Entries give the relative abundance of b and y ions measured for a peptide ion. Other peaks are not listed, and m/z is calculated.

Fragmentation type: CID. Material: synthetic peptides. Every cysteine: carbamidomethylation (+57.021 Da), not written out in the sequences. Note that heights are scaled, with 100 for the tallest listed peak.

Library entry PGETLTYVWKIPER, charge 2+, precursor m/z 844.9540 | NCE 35
401.21 <100%> y3+
514.30 <83%> y4+
642.39 <50%> y5+
703.40 <33%> y11++
796.43 <17%> y13++
828.47 <83%> y6+
861.44 <17%> b8+
927.54 <67%> y7+
1090.60 <67%> y8+
1175.61 <17%> b10+
1191.65 <67%> y9+
1288.69 <50%> b11+

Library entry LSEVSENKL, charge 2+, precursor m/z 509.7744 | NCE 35
201.12 <32%> b2+
260.20 <14%> y2+
330.17 <23%> b3+
374.24 <18%> y3+
409.72 <14%> y7++
429.23 <55%> b4+
444.23 <86%> b8++
453.23 <18%> y8++
503.28 <14%> y4+
590.31 <100%> y5+
645.31 <9%> b6+
689.38 <55%> y6+
759.35 <18%> b7+
818.43 <68%> y7+
887.45 <36%> b8+
905.46 <27%> y8+

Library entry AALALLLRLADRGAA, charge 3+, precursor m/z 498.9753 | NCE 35
256.17 <12%> b3+
327.20 <11%> b4+
337.19 <2%> y7++
374.21 <1%> y4+
411.78 <61%> b8++
415.24 <18%> y8++
440.29 <16%> b5+
468.32 <23%> b9++
471.78 <34%> y9++
489.24 <18%> y5+
528.32 <53%> y10++
553.37 <11%> b6+
560.28 <18%> y6+
561.36 <6%> b11++
584.86 <83%> y11++
620.38 <65%> y12++
639.41 <3%> b12++
666.45 <6%> b7+
667.92 <3%> b13++
673.36 <35%> y7+
676.92 <100%> y13++
703.44 <9%> b14++
712.44 <5%> y14++
822.56 <7%> b8+
935.64 <3%> b9+

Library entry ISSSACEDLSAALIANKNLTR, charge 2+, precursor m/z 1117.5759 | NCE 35
503.29 <9%> y4+
631.39 <13%> y5+
692.92 <9%> y13++
735.30 <4%> b7+
745.43 <30%> y6+
816.47 <100%> y7+
850.32 <22%> b8+
894.97 <9%> y16++
923.45 <4%> b18++
929.55 <70%> y8+
930.49 <22%> y17++
963.41 <9%> b9+
974.00 <17%> y18++
1017.52 <26%> y19++
1042.64 <65%> y9+
1061.03 <17%> y20++
1184.71 <39%> y11+
1192.52 <9%> b12+
1271.74 <74%> y12+
1305.60 <9%> b13+
1384.83 <61%> y13+
1418.68 <4%> b14+
1499.85 <30%> y14+
1628.90 <13%> y15+
1788.93 <13%> y16+

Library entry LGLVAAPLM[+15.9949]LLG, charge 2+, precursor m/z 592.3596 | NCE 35
189.12 <2%> y2+
284.20 <4%> b3+
383.27 <9%> b4+
449.24 <4%> y4+
454.30 <21%> b5+
525.34 <87%> b6+
659.38 <100%> y6+
730.42 <30%> y7+
735.48 <4%> b8+
801.45 <18%> y8+
882.51 <7%> b9+
900.52 <4%> y9+
995.60 <43%> b10+